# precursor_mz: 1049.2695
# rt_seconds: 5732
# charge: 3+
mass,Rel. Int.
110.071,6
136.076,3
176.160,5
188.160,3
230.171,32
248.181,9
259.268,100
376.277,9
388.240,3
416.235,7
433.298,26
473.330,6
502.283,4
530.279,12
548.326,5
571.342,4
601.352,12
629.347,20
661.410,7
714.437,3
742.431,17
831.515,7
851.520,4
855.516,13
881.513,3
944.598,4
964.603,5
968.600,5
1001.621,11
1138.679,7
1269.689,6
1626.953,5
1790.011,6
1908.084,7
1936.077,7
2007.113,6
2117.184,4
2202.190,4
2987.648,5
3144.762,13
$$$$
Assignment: (+229.16)-GENVILLGEDK(+229.16)YFAHGLGILN(+0.98)GK(+229.16) [0.99]
Protein: Protein-glutamine gamma-glutamyltransferase (tgl, P40746); Species: Bacillus subtilis; Neutral mass: 3144.787 Da
What each peak is: y1 at 376.277, y2 at 433.298, y3 at 548.326, y4 at 661.410, y6 at 831.515, y7 at 944.598, y8 at 1001.621, y9 at 1138.679, b2 at 416.235, b3 at 530.279, b4 at 629.347, b5 at 742.431, b6 at 855.516, b7 at 968.600, b10 at 1269.689, b11 at 1626.953, b12 at 1790.011, b16 at 2202.190, a2 at 388.240, a3 at 502.283, a4 at 601.352, a5 at 714.437, imm(H) at 110.071, imm(Y) at 136.076, whole tag at 230.171

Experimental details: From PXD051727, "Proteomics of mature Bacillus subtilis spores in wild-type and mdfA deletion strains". The sample derives from Bacillus subtilis PY79. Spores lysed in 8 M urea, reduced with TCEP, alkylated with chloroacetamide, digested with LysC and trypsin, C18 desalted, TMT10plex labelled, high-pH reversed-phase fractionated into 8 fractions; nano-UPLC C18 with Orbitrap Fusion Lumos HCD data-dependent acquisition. Conditions of this sample: strain: PY79; material: mature spores; extract: high pH reversed-phase peptide fraction; fraction: 5. The digest was prepared with trypsin.